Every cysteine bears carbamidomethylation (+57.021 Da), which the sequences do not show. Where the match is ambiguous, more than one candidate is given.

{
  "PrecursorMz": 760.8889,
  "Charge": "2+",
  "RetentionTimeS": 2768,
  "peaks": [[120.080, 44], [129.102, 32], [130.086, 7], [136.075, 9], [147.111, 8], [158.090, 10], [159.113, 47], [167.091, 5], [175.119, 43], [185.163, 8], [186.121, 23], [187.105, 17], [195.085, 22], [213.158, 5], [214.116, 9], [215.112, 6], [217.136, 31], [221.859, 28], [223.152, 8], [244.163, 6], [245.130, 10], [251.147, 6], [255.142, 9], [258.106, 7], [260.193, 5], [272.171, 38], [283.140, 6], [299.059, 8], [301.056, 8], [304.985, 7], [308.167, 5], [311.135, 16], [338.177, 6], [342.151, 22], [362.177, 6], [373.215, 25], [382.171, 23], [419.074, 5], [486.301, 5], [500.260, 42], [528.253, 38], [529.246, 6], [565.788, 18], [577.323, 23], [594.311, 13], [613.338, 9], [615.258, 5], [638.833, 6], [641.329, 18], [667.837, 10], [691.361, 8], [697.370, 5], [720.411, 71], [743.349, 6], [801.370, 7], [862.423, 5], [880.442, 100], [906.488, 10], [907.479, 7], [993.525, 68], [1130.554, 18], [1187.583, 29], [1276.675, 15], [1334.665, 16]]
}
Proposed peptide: SVFGHICPHLTPR
Estimated probability: 0.99
PTMs: only the fixed ones
Precursor mass error: -5.6 ppm
Matched intensity: 66%
Bonds covered: 10 of 12
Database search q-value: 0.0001
From protein: Myb-binding protein 1A (Mybbp1a, Q7TPV4)
Species: Mus musculus
Fragment assignments:
ion	m/z
y1 +R	175.119
y2 +P	272.171
y3 +T	373.215
y4 +L	486.301
y6 +PH	720.411
y7 +C	880.442
y8 +I	993.525
y9++ +H	565.788
y10 +G	1187.583
y10++	594.311
y11 +F	1334.665
y11++	667.837
b2 +SV	187.105
b5 +FGH	528.253
b6 +I	641.329
b7 +C	801.370
y1-NH3	158.090
y2-NH3	255.142
y7-H2O	862.423
b10-H2O	1130.554
a2	159.113
a5	500.260
a6	613.338
int GH-CO	167.091
int GH	195.085
int HI-CO	223.152
int HI	251.147
int GHI	308.167
Imm-F	120.080

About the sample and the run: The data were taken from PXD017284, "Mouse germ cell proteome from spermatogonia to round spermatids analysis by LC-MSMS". The sample is from Mus musculus. Digested with trypsin. Peptides were fragmented with HCD and the spectra were recorded on Q Exactive HF.